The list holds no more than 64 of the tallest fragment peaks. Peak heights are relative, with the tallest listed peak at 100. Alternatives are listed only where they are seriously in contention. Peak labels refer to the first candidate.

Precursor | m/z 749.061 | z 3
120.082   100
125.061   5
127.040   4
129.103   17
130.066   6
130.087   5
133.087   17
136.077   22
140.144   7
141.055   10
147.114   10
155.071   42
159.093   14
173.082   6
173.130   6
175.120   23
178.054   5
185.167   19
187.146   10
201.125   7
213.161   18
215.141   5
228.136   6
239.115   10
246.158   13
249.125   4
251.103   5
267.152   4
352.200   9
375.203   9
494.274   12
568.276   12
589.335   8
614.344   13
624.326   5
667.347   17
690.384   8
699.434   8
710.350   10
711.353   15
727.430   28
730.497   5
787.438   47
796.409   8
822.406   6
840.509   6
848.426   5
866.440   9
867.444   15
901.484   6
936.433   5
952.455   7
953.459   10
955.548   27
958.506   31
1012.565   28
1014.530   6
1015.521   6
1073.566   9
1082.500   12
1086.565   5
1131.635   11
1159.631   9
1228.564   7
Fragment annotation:
175.120  y1
246.158  y2
375.203  y3
589.335  y5
690.384  y6
787.438  y7
901.484  y8
958.506  y9
1086.565  y10
614.344  b6
727.430  b7
840.509  b8
955.548  b9
1012.565  b10
1159.631  b11
699.434  a7
1131.635  a11
187.146  internal TL-CO
215.141  internal TL
120.082  imm F
Interpretation: RPVGGFLLDGFQGNPTTLEAR
Certainty: 99%
Other contenders: n/a
Chemical formula: C100H157N29O30
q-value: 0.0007
Residues the ladder does not order: R1-F6, T17-L18

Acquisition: Taxonomy: Homo sapiens. Experimental condition: strain: Jurkat clone E6-1; material: cells; medium: RPMI-1640 with 10% FBS. Protein cleavage by trypsin. The instrument was Q Exactive. Fragment m/z values are singly charged equivalents where a charge could be assigned, and as recorded otherwise.